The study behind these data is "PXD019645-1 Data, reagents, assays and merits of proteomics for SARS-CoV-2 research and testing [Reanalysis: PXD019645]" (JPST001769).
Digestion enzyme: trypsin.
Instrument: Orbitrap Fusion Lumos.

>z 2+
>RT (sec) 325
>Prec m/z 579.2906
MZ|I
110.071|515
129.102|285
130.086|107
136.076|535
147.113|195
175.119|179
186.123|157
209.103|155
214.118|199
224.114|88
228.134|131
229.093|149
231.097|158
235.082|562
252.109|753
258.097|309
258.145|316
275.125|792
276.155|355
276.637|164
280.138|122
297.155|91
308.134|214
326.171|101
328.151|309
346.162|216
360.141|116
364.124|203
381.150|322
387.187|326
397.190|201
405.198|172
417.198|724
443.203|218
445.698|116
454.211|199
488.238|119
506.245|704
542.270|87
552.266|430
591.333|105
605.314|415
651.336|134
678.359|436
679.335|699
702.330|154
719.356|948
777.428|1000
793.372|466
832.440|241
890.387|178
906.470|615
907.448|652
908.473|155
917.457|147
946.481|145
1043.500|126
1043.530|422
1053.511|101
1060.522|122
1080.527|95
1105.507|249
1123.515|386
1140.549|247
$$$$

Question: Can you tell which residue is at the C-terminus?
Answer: R = arginine.

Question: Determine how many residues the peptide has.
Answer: 10 amino acid residues.

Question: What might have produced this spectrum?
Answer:
1. NHEVSMTALR, probability 99%

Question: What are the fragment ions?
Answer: y1 at 175.119; y5 at 591.333; y6 at 678.359; y7 at 777.428; y8 at 906.470; y9 at 1043.530; b2 at 252.109; b3 at 381.150; b2-NH3 at 235.082; b3-NH3 at 364.124; b5-H2O^2 at 275.125; a2 at 224.114; H immonium at 110.071

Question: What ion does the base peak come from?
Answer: m/z 777.428, ion y7, the last 7 residues (VSMTALR), charge 1+.